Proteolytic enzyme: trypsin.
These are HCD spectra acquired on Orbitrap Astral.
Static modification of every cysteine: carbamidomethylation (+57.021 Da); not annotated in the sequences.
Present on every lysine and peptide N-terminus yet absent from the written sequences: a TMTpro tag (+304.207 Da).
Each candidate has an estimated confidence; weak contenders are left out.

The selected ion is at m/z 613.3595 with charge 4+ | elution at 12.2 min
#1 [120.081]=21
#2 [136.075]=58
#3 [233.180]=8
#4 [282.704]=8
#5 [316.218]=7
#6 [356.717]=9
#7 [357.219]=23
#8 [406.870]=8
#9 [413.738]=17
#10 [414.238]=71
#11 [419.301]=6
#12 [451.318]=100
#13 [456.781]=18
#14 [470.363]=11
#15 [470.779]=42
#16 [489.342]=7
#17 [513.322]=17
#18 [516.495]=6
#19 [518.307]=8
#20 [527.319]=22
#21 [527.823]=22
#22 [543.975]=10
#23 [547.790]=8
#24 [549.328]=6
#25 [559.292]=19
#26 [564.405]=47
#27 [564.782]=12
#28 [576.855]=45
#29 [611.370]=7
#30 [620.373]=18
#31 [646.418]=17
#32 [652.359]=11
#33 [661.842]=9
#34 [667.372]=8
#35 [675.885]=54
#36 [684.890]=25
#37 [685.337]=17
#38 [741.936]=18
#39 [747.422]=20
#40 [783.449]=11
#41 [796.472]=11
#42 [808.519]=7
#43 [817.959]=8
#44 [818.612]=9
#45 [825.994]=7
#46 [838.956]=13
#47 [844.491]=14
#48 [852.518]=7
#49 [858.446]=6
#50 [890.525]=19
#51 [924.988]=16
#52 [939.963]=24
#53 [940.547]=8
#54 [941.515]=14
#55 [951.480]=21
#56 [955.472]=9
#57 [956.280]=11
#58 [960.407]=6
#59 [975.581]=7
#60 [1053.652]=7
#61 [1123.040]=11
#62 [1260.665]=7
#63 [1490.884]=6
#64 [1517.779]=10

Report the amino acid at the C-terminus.
Lysine, symbol K.

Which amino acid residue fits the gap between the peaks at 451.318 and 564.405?
That is a gap of 113.087, so it matches leucine or isoleucine (L/I) (residue mass 113.084).

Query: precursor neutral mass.
In daltons, 2449.409, from (m/z − 1.00728) × 4.

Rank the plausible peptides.
TLGHNLLVSELYNQLK - secure

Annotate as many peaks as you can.
ion	m/z
Imm-Y	136.075
y2²⁺	282.704
b4²⁺	357.219
b5²⁺	414.238
y1	451.318
b6²⁺	470.779
b7-H2O²⁺	518.307
b7²⁺	527.319
b7²⁺ iso1	527.823
y2	564.405
b8²⁺	576.855
b9-H2O²⁺	611.370
b9²⁺	620.373
b10-H2O²⁺	675.885
b10²⁺	684.890
y10-NH3²⁺	747.422
b6	940.547
b7	1053.652